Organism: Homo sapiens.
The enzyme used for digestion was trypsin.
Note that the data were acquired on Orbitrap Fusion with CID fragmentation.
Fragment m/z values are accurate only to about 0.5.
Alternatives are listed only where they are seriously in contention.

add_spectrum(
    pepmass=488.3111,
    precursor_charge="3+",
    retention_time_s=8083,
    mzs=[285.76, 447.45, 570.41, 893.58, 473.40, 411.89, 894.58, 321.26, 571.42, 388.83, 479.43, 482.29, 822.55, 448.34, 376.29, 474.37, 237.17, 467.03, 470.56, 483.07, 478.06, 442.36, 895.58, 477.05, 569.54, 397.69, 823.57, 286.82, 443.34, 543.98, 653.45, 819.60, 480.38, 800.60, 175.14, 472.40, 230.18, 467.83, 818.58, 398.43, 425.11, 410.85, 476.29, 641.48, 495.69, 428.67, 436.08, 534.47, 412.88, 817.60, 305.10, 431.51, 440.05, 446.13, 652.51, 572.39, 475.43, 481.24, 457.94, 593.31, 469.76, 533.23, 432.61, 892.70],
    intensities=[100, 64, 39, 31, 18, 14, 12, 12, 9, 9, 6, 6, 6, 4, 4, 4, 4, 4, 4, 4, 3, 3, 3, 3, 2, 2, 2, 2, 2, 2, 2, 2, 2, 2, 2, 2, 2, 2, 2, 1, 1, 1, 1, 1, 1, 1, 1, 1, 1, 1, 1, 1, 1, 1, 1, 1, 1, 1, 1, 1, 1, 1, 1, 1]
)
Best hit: [TMT6plex]-IVPPWAPPK[TMT6plex] [98%]
Precursor mass error: +0.1 ppm | Matched intensity: 76% | Cleavages seen: 5 of 8 | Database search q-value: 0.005 | From protein: Large ribosomal subunit protein mL45 (MRPL45, Q9BRJ2) | Residues: 265-273 | Species: Homo sapiens | Observed mass: 1461.911 Da
Annotated peaks: 237.17 y2^2; 285.76 y3^2; 321.26 y4^2; 376.29 y1; 411.89 b5^2; 442.36 b2; 447.45 b6^2; 473.40 y2; 474.37 y2+i; 570.41 y3; 571.42 y3+i; 822.55 b5; 823.57 b5+i; 893.58 b6; 894.58 b6+i